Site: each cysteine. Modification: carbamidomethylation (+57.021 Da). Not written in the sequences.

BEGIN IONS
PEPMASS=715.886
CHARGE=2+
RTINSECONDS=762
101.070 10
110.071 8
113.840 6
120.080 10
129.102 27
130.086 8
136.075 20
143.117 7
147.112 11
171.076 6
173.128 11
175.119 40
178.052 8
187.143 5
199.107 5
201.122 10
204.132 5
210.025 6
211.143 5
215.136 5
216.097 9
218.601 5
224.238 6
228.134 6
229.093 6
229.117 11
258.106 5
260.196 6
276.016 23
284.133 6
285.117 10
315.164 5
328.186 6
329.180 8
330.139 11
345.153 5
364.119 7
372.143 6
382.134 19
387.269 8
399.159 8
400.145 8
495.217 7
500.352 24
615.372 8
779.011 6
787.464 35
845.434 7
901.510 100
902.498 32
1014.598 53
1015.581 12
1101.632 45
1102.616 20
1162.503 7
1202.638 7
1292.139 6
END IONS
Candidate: GGNTSINATDIIVR [very high]
Modified residues: none
Molecular formula: C59H103N19O22
Protein: PH domain-containing protein (DDB_G0272765, Q86L43)
Location: 473-486
Organism: Dictyostelium discoideum
Order not fixed by the main ion series: G1-N3, A8-T9, I12-V13
Fragment matches: 901.51 is y8, 1014.60 is y9, 1101.63 is y10, 175.12 is y1, 787.46 is y7, 500.35 is y4, 173.13 is internal-SI-28, 229.12 is internal-DI, 330.14 is b4, 201.12 is internal-SI, 216.10 is internal-NT, 399.16 is b5-18, 387.27 is y3, 615.37 is y5, 400.15 is b5-17, 229.09 is b3, 228.13 is internal-IN, 315.16 is internal-SIN

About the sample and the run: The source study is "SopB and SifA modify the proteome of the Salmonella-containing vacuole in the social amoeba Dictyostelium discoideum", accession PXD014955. The study covers Dictyostelium discoideum and Salmonella enterica subsp. enterica serovar Typhimurium str. 14028S. Conditions of this sample: fraction: gel slice 3. Enzymatic digestion was performed using trypsin. Peptides were fragmented with HCD and the spectra were recorded on Q Exactive.